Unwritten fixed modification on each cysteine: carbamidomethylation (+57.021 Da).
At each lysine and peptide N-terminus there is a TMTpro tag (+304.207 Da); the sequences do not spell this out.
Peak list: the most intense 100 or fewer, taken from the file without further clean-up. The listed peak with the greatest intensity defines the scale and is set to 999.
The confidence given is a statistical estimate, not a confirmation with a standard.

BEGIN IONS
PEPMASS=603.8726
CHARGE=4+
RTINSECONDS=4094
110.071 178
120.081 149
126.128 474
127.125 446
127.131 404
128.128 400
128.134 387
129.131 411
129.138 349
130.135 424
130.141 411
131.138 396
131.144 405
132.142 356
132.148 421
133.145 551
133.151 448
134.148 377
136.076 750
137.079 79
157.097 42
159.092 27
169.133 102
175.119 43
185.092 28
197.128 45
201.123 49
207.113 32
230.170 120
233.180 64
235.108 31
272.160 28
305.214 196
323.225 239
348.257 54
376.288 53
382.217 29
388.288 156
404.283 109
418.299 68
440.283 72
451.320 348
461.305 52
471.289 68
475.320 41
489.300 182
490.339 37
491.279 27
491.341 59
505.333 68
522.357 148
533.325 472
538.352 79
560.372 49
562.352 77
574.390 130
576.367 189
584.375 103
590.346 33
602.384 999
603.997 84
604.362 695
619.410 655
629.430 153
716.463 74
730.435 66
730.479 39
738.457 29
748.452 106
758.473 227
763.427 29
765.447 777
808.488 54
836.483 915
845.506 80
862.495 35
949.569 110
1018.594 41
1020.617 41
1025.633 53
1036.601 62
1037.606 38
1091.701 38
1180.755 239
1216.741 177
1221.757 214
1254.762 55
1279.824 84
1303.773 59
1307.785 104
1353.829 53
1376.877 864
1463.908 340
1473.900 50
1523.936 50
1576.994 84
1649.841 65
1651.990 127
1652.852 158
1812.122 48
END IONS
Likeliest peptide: PSLYALSPVKEPAK (confident, 99%)
Modified residues: only the fixed ones
Chemical formula: C94[13C]21H189N19[15N]6O29
Monoisotopic mass: 2411.4610 Da
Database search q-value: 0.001
Source protein: Synaptopodin (Synpo, Q9Z327)
Residues: 801-814
Species: Rattus norvegicus
Order not shown by the fragments: P1-S2, L3-Y4
Fragment assignments: y1 (451.32), y2 (522.36), y3 (619.41), y4 (748.45), y5 (1180.76), y6 (1279.82), y7 (1376.88), y8 (1463.91), y9 (1576.99), b2 (489.30), b4 (765.45), b5 (836.48), b6 (949.57), b7 (1036.60), y2-17 (505.33), y4-18 (730.44), b2-18 (471.29), b3-18 (584.38), b7-18 (1018.59), a2 (461.31), a3 (574.39), a5 (808.49), internal SP-28 (157.10), internal PV-28 (169.13), internal SP (185.09), internal PV (197.13), internal SL (201.12), internal YA-28 (207.11), internal YA (235.11), internal ALS (272.16), internal KE (562.35), internal PVK (629.43), internal SPVK (716.46), internal PVKE (758.47), immonium Y (136.08), whole tag (305.21), tag reporter (126.13), tag reporter (127.13), tag reporter (127.13), tag reporter (128.13), tag reporter (128.13), tag reporter (129.13), tag reporter (129.14), tag reporter (130.14), tag reporter (130.14), tag reporter (131.14), tag reporter (131.14), tag reporter (132.14), tag reporter (132.15), tag reporter (133.15), tag reporter (133.15), tag reporter (134.15), immonium Y 13C (137.08), b7 13C (1037.61)

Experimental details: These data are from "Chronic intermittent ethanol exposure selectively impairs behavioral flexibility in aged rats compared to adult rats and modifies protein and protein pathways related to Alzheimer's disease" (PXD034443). The sample comes from Rattus norvegicus. Proteolysis: trypsin. Acquisition instrument: Q Exactive HF.